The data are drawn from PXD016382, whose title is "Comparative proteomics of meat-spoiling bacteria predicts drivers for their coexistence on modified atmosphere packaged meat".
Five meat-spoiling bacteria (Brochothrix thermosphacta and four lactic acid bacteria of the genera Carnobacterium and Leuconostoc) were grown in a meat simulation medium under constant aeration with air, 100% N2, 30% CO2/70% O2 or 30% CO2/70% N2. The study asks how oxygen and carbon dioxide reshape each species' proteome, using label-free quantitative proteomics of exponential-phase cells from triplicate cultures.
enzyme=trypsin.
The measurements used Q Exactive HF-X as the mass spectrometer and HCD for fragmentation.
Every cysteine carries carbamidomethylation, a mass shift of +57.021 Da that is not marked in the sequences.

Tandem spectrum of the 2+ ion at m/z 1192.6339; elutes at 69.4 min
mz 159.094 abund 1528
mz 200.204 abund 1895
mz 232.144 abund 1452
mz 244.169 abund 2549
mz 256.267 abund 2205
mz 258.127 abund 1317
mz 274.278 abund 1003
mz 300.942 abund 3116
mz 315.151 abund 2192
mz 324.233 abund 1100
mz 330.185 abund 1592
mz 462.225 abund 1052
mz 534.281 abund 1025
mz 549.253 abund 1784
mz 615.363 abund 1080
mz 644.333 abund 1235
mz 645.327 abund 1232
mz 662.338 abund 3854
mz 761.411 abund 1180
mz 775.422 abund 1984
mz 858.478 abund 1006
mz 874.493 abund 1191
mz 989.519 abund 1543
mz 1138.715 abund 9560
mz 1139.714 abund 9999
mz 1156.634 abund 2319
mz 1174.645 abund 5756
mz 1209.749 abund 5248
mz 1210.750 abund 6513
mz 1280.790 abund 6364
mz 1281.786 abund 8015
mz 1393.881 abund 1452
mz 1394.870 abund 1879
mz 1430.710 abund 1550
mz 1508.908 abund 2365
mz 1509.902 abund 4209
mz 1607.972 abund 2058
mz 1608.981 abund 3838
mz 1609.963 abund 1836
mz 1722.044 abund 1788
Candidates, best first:
#1 AWLEVEILADEAWAELGMIPK | 0.60
#2 none of these | 0.40
Peaks accounted for: y2 = 244.169, y13 = 1430.710, imm. W = 159.094, b2 = 258.127, y8 = 858.478